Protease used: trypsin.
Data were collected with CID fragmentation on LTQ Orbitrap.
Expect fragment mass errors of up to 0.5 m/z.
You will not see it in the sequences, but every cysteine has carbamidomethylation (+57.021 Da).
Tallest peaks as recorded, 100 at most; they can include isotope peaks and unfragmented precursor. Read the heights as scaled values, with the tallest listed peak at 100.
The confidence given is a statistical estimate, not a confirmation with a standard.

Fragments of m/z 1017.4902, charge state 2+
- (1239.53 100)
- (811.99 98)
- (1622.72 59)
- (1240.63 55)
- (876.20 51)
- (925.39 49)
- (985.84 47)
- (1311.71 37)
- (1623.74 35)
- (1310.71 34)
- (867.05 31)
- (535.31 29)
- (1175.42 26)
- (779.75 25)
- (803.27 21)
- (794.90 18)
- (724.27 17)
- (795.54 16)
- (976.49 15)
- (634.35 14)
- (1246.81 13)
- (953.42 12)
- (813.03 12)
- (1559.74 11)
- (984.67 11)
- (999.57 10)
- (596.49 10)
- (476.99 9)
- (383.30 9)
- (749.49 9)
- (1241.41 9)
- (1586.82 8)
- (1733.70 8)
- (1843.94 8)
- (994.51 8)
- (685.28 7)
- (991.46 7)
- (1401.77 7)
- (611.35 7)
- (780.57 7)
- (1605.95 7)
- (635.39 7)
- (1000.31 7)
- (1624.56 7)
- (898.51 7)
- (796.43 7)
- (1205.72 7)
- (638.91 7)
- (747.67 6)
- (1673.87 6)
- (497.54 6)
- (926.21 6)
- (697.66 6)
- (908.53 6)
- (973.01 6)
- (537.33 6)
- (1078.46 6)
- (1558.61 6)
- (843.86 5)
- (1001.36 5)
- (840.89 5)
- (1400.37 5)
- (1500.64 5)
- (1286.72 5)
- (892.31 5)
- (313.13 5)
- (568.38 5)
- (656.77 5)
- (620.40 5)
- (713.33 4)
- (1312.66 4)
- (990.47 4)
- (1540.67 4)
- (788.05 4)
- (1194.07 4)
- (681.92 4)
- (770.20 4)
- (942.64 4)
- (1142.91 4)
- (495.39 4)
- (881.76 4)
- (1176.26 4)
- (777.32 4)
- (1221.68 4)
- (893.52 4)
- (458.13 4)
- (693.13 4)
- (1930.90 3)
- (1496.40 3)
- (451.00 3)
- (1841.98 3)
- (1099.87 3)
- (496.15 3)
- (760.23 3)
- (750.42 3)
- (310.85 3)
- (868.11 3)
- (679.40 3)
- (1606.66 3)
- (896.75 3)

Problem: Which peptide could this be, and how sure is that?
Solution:
  LAVQPSQAPVM(+15.99)M(+15.99)DVSSGER	secure, 99%

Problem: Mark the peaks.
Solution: 535.31 y5; 568.38 a6; 596.49 b6; 620.40 y11^2; 634.35 y6; 635.39 y6 13C; 724.27 b7; 749.49 y7; 750.42 y7 13C; 795.54 b8; 796.43 b8 13C; 811.99 y15^2; 867.05 y16-H2O^2; 876.20 y16^2; 925.39 y17^2; 991.46 b10; 1239.53 y11; 1240.63 y11 13C; 1310.71 y12; 1586.82 b15; 1622.72 y15; 1623.74 y15 13C; 1673.87 b16; 1733.70 y16-NH3; 1841.98 b18-H2O